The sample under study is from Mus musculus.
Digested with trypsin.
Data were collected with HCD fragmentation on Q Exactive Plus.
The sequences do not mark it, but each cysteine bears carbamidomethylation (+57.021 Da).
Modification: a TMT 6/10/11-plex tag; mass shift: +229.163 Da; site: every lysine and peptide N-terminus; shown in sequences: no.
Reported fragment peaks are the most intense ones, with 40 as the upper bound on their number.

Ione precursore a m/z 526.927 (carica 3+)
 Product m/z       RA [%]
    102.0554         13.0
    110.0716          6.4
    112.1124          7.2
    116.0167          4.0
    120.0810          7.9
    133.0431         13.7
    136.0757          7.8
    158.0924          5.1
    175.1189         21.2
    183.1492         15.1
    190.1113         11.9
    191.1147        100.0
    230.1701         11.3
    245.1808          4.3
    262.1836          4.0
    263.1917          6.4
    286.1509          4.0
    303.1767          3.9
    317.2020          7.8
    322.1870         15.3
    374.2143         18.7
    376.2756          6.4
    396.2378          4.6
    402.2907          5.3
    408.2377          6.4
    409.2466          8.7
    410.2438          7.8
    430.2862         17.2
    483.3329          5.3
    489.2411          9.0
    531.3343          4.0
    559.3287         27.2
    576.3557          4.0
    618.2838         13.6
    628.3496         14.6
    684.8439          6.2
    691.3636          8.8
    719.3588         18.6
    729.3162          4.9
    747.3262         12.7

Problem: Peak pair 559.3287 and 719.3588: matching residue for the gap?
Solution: The peaks are 160.0301 apart, matching cysteine (C) with carbamidomethylation with residue mass 160.0306.

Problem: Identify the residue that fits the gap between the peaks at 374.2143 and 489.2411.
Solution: The peaks are 115.0268 apart, matching aspartate (D) with residue mass 115.0269.

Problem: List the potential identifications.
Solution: SIECLEEDAQR (very likely, 90%)

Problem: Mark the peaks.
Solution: 102.0554 imm E, 133.0431 imm C(cam), 158.0924 y1-NH3, 175.1189 y1, 230.1701 cleaved tag, 286.1509 y2-NH3, 303.1767 y2, 317.2020 b1, 374.2143 y3, 402.2907 a2, 430.2862 b2, 489.2411 y4, 531.3343 a3, 559.3287 b3, 618.2838 y5, 691.3636 a4, 719.3588 b4, 729.3162 y6-H2O, 747.3262 y6

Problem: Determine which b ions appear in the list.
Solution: b1, b2, b3 and b4.